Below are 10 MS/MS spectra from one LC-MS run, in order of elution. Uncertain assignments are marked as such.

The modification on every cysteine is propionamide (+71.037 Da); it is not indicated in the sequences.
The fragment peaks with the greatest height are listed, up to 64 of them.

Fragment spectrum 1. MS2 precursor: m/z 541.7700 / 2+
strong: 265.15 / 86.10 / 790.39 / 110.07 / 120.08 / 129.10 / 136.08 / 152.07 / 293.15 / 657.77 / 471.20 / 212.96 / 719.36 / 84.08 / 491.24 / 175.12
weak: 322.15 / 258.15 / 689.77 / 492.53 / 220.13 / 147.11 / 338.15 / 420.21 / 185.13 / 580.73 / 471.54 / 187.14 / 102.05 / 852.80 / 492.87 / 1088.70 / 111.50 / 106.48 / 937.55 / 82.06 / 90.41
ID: none found

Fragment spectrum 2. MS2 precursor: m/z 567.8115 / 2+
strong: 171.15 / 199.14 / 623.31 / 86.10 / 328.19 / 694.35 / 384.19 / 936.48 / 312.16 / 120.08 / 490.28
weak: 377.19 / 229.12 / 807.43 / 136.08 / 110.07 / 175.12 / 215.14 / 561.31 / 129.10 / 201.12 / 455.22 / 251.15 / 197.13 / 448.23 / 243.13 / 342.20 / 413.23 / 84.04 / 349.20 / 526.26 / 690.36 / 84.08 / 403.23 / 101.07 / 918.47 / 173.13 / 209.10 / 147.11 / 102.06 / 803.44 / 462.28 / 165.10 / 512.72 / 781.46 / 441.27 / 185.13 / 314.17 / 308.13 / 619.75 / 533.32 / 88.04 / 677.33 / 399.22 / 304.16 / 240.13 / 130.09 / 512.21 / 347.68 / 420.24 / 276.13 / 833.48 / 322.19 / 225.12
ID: VVEASAFGINK
Certainty: 45%
Marked peaks: {"y1": 147.11, "y8": 807.43, "y9": 936.48, "b2": 199.14, "b3": 328.19, "b4": 399.22, "y1-H2O": 129.10, "y1-NH3": 130.09, "y9-H2O": 918.47, "a2": 171.15, "internal-VE-CO": 201.12, "internal-VE": 229.12, "internal-AFG": 276.13, "immonium E-H2O": 84.04, "immonium K-NH3": 84.08, "immonium L/I": 86.10, "immonium E": 102.06, "immonium F": 120.08}

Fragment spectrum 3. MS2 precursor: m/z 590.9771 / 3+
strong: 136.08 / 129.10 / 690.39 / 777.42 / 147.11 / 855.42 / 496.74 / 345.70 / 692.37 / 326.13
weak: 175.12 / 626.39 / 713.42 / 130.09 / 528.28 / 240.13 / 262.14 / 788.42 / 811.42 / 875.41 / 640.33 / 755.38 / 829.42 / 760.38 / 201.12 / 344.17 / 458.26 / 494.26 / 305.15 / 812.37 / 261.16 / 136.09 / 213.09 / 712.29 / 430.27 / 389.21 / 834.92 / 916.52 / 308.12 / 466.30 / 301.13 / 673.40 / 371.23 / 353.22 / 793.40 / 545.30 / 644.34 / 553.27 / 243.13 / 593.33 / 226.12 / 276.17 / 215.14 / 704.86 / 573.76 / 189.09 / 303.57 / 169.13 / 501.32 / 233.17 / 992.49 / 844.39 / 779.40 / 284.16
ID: no peptide assigned

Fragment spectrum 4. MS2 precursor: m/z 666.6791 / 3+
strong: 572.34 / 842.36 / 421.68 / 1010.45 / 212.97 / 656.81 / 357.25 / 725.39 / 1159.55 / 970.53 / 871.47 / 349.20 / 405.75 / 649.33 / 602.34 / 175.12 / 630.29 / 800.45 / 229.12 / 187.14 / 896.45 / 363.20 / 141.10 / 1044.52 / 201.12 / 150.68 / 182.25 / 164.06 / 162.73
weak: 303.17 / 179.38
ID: none found

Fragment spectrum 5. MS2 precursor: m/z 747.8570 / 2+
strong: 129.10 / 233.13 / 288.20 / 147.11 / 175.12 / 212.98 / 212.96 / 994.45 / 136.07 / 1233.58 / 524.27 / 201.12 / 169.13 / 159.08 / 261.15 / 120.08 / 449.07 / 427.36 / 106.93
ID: none found

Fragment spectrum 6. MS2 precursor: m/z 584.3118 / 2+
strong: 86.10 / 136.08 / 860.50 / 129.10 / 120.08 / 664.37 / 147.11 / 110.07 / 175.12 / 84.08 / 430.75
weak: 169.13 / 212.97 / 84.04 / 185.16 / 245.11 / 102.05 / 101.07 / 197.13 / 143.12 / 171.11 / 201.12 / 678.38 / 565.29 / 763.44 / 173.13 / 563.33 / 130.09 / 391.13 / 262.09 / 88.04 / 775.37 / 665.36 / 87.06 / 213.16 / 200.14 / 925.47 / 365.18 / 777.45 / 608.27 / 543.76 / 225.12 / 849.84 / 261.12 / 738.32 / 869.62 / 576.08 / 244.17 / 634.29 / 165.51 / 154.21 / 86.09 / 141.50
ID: GSYPVTGLAFR
Certainty: 85%
Chemical formula: C54H82N14O15
Bond coverage: 5 of 10
Order not fixed by the main ion series: G1-Y3, G7-F10
Marked peaks: {"y1": 175.12, "y5": 563.33, "y6": 664.37, "y7": 763.44, "y8": 860.50, "y8++": 430.75, "internal-GL-CO": 143.12, "internal-PV-CO": 169.13, "internal-GL": 171.11, "internal-VT-CO": 173.13, "internal-PV": 197.13, "internal-VT": 201.12, "internal-YP": 261.12, "immonium L/I": 86.10, "immonium F": 120.08, "immonium Y": 136.08}

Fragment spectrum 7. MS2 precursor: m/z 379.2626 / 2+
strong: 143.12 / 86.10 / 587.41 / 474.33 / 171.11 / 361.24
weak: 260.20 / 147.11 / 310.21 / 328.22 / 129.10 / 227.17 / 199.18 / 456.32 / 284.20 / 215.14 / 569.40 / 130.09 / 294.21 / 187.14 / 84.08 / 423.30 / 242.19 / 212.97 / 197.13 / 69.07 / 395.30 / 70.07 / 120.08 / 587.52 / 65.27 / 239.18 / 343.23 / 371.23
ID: GLILTLK
Certainty: 80%
Marked peaks: {"y1": 147.11, "y2": 260.20, "y3": 361.24, "y4": 474.33, "y5": 587.41, "y5++": 294.21, "b2": 171.11, "b3": 284.20, "y1-H2O": 129.10, "y1-NH3": 130.09, "y2-H2O": 242.19, "y3-H2O": 343.23, "y4-H2O": 456.32, "y5-H2O": 569.40, "a2": 143.12, "internal-LT-CO": 187.14, "internal-LT-H2O": 197.13, "internal-LI-CO": 199.18, "internal-LT": 215.14, "internal-LI": 227.17, "internal-ILT-H2O": 310.21, "internal-ILT": 328.22, "immonium K-NH3": 84.08, "immonium L/I": 86.10}

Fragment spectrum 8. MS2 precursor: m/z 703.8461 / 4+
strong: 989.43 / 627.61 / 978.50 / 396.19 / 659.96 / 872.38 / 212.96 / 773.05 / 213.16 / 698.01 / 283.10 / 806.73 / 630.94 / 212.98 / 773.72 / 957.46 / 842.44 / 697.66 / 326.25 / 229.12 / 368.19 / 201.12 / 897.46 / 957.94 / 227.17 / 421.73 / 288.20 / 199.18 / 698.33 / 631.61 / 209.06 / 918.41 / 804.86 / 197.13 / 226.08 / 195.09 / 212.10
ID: none found

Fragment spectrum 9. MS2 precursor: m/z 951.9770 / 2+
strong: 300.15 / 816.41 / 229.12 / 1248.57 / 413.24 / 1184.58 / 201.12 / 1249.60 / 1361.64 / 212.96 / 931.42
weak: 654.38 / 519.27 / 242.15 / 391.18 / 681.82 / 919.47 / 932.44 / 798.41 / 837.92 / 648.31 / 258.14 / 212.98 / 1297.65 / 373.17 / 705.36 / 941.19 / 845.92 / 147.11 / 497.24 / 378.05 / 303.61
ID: no reliable match
Some peaks fit a peptide that may have been co-isolated: DLAIQLGM[+15.9949]LDPAEKDEK, 2+, precursor 951.48. Ions: y1 147.11, b2 229.12, b3 300.15, y3 391.18, b4 413.24, y7 816.41, y11 1248.57

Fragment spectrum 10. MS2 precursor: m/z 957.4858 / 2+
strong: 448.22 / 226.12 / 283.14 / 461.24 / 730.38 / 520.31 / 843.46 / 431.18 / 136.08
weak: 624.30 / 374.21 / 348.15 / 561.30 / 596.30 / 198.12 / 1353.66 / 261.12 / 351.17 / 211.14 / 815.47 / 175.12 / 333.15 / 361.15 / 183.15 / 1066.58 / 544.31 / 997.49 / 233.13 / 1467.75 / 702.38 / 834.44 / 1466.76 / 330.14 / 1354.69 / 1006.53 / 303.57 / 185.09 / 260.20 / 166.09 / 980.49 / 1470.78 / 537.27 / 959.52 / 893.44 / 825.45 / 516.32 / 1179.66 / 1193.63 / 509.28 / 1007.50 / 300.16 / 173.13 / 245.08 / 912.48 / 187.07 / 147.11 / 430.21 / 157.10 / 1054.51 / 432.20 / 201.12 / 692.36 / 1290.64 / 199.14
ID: none found

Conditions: Sample species: Bos taurus. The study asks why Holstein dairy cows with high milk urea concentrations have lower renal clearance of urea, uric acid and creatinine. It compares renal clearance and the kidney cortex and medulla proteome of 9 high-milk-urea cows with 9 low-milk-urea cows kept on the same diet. enzyme=trypsin. The mass spectrometer used for acquisition was Q Exactive HF.